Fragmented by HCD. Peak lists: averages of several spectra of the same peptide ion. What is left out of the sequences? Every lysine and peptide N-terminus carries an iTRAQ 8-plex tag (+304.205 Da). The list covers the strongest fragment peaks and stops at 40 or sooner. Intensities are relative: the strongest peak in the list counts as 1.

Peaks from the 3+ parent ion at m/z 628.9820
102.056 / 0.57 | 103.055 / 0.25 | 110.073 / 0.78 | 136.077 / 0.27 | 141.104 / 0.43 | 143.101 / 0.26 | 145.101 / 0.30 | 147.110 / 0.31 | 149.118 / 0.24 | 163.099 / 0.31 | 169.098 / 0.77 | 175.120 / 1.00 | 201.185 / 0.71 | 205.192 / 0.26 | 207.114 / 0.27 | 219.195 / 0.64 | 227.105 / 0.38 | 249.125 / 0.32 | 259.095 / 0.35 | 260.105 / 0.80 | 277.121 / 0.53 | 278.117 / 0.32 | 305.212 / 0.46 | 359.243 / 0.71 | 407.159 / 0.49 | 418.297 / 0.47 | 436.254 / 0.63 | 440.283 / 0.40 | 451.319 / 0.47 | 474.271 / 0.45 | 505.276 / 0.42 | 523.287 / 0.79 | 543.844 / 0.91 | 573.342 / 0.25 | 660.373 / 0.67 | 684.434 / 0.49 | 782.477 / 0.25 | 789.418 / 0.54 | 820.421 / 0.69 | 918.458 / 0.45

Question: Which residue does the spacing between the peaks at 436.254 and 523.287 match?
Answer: The two peaks differ by 87.033; this matches serine (S), residue mass 87.032.

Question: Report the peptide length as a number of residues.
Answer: 14 residues long.

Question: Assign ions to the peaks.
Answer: [(175.12, "y1"), (359.24, "y3"), (474.27, "y4"), (573.34, "y5"), (660.37, "y6"), (789.42, "y7"), (918.46, "y8"), (436.25, "b1"), (523.29, "b2"), (820.42, "b5"), (505.28, "b2-H2O"), (102.06, "E immonium"), (305.21, "tag ion")]

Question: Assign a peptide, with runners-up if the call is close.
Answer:
  MSPEAFEESVDAIR | 99%

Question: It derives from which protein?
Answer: Uncharacterized protein YecA (yecA, P0AD05), residues 159 to 172.